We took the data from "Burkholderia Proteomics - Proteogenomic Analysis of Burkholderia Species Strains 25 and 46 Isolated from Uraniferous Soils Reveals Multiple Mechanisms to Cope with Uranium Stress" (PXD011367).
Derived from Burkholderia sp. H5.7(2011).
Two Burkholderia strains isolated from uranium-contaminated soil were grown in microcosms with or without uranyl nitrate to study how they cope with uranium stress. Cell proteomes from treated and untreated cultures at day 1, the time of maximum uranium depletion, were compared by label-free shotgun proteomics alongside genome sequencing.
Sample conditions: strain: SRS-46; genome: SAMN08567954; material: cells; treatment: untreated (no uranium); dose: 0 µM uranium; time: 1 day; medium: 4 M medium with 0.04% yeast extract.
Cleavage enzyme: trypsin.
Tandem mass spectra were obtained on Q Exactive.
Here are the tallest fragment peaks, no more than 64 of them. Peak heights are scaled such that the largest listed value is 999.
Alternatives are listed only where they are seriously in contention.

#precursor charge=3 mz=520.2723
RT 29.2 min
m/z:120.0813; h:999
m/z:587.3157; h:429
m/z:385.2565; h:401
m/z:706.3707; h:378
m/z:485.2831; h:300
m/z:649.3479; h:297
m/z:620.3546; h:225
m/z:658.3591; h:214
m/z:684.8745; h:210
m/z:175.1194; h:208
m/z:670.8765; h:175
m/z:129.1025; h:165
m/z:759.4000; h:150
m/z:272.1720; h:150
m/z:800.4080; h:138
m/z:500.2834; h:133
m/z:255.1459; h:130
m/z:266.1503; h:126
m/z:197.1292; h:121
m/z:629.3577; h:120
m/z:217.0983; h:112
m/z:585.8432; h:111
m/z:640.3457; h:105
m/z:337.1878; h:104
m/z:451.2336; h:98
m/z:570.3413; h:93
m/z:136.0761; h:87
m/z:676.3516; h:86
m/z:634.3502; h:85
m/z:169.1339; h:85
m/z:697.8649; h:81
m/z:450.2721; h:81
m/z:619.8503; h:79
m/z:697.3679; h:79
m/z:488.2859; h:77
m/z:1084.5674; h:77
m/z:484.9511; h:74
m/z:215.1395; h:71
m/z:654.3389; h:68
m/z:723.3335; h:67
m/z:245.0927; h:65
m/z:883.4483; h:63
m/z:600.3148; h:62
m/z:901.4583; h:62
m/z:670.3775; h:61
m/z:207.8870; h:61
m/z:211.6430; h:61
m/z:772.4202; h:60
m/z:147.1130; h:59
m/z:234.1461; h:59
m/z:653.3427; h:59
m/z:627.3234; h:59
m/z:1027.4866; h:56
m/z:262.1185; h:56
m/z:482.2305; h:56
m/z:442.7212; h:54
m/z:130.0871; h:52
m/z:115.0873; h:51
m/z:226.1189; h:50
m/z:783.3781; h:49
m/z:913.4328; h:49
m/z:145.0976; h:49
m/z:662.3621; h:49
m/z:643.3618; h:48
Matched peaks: none made
Possible sequences: unknown